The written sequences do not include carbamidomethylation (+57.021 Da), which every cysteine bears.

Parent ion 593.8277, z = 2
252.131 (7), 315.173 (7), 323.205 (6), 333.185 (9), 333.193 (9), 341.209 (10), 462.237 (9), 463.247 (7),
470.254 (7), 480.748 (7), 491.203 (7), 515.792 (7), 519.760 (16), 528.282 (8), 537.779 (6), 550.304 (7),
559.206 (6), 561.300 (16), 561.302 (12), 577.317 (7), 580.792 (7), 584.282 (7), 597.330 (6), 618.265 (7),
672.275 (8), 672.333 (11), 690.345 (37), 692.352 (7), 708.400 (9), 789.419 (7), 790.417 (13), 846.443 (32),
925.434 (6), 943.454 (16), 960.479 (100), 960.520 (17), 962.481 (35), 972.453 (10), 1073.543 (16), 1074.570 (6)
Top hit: LLNGVEVEWK
Estimated probability: 99%
Alternatives: nothing close
Mods: none; Molecular formula: C55H87N13O16; Theoretical neutral mass: 1185.6394 Da; Intensity explained: 53%; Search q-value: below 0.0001; Protein: Restriction modification system DNA specificity domain protein (Fjoh_4394, A5FBL2); Residues: 7-16; Order not shown by the fragments: W9-K10
Fragment annotation: 323.205 (b3-H2O), 333.193 (y2), 462.237 (y3), 480.748 (y8²⁺), 528.282 (y9-H2O²⁺), 561.302 (y4), 672.333 (y5-H2O), 690.345 (y5), 708.400 (b7-NH3), 789.419 (y6), 846.443 (y7), 943.454 (y8-NH3), 960.479 (y8), 1073.543 (y9)

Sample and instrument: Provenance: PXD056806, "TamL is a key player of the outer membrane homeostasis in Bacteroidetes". Species sampled: Flavobacterium johnsoniae. Conditions of this sample: medium: CYE medium. The protein sample was treated with trypsin for digestion. The instrument used was timsTOF Pro.